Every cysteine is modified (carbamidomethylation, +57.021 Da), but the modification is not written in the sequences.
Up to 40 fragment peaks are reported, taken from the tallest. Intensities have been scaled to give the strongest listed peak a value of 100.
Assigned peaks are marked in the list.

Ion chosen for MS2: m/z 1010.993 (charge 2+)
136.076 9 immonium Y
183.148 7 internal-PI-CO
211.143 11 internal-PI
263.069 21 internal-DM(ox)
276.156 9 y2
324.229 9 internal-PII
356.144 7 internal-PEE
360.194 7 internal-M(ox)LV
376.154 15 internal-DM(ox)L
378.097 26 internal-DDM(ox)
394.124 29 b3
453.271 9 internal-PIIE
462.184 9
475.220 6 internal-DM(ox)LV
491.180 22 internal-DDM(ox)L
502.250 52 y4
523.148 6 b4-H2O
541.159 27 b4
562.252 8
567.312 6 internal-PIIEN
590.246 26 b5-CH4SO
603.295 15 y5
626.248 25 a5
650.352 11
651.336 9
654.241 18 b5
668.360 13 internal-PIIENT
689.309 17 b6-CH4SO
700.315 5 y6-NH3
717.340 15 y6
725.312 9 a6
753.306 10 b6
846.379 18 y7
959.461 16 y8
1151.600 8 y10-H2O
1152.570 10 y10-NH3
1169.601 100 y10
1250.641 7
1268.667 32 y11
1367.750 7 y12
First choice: YDDM(ox)LVVPIIENTPEEK
Match confidence: 0.99
Modified residues: oxidation on M4
Share of listed intensity explained: 93%
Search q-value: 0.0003
Neutral mass: 2019.971 Da
Residues the ladder does not order: Y1-D3, P8-I9, P14-E15, E16-K17

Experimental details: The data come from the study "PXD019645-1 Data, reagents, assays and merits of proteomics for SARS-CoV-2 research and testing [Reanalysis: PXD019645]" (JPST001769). Protein digestion was performed with trypsin. Mass spectrometer: Orbitrap Fusion Lumos.